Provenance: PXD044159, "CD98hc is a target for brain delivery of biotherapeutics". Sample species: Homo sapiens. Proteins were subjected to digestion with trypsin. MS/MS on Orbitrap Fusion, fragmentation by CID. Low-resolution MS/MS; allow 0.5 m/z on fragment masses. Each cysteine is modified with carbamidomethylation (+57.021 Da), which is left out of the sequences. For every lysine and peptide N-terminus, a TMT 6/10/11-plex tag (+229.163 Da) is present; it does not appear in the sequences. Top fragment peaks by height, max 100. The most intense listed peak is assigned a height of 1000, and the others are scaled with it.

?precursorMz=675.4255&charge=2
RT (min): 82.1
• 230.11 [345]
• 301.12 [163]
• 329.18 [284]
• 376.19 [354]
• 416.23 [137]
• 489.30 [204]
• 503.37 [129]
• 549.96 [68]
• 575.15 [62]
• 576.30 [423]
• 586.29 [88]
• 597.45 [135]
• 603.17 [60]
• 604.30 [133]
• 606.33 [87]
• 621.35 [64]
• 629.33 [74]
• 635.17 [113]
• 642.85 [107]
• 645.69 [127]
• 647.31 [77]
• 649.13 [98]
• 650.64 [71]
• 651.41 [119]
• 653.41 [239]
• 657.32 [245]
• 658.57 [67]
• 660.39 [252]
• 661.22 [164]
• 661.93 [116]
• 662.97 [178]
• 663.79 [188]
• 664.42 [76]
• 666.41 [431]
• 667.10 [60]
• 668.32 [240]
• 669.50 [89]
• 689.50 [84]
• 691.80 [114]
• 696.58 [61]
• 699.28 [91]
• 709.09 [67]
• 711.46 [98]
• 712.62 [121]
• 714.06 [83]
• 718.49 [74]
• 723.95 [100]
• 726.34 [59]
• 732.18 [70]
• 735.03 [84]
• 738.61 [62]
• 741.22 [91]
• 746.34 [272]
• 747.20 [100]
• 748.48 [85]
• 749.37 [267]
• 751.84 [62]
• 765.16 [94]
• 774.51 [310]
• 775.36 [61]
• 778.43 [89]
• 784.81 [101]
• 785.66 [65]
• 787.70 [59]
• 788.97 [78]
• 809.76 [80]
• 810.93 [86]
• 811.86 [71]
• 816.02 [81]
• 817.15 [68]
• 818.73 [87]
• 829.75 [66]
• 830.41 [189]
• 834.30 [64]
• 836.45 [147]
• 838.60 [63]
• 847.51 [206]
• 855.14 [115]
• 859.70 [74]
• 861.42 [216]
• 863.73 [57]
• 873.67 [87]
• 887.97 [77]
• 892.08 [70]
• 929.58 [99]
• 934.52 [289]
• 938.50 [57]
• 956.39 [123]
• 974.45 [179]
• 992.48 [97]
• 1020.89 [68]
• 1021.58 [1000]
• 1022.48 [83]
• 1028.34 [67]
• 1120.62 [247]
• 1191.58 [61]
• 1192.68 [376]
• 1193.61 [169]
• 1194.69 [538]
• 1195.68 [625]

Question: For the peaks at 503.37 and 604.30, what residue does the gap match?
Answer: The residue matching the gap of 100.93 is threonine (T), residue mass 101.05.

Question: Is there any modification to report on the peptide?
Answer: Negative.

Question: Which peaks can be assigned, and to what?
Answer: 376.19 = y1 +K; 489.30 = y2 +L; 576.30 = y3 +S; 689.50 = y4 +L; 847.51 = y6 +TG; 934.52 = y7 +S; 1021.58 = y8 +S; 329.18 = b1 +V; 416.23 = b2 +S; 503.37 = b3 +S; 604.30 = b4 +T; 774.51 = b6 +GL; 861.42 = b7 +S; 974.45 = b8 +L; 830.41 = y6-NH3; 586.29 = b4-H2O; 301.12 = a1; 746.34 = y5 or a6; 666.41 = prec-H2O^2; 775.36 = b6 isotope; 1022.48 = y8 isotope

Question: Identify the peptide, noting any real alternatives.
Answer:
#1 VSSTGLSLK, 99%

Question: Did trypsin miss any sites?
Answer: Count: 0.

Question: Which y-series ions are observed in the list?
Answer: y1, y2, y3, y4, y6, y7 and y8.

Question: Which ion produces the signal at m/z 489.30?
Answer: m/z 489.30 is assigned as y2, that is, the last 2 residues (LK), charge 1+.

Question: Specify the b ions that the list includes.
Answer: b1, b2, b3, b4, b6, b7 and b8.